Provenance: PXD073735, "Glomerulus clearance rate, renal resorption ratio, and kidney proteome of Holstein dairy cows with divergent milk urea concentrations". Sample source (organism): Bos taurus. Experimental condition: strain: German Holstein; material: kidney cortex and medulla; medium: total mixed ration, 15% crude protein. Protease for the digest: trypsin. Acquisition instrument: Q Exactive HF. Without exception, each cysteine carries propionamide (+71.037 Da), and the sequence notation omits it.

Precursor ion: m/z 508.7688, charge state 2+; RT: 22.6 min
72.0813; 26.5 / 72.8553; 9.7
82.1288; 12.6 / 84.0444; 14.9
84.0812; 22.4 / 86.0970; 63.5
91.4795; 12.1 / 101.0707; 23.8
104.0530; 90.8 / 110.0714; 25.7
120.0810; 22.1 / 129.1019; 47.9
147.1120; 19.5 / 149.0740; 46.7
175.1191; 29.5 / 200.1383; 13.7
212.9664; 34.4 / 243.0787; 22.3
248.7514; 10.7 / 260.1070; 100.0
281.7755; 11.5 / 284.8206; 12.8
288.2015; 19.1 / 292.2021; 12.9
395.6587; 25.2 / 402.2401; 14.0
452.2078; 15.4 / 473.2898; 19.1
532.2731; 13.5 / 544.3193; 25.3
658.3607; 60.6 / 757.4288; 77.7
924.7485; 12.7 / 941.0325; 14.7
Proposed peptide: MQVNAAGAVR
Confidence: 99%
PTMs: none
Elemental formula: C41H73N15O13S
Backbone bonds with an ion: 6 of 9
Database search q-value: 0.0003
Organism: Bos taurus
Neutral mass: 1015.523 Da
Fragment ions: [(175.1191, "y1"), (402.2401, "y4"), (473.2898, "y5"), (544.3193, "y6"), (658.3607, "y7"), (757.4288, "y8"), (260.1070, "b2"), (243.0787, "b2-NH3"), (72.0813, "V immonium"), (84.0444, "Q-NH3 immonium"), (101.0707, "Q immonium"), (104.0530, "M immonium")]